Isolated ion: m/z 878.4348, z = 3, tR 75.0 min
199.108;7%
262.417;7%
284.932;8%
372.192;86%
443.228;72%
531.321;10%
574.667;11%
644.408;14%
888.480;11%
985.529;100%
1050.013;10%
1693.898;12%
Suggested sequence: [-17.0265]-QLFALSC[+57.0215]AAEEQGM[+15.9949]LPEDLSGVIR (prob. 90%)
Precursor mass error: +11.9 ppm
Intensity explained: 84%
Bonds covered: 6 of 23
Peak identities:
b3: 372.192
b4: 443.228
y5: 531.321
y6: 644.408
y8: 888.480
y9: 985.529

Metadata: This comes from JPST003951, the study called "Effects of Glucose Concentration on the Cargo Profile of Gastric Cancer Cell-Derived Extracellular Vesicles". Derived from Mus musculus. Digestion: trypsin. Data acquired on Q Exactive.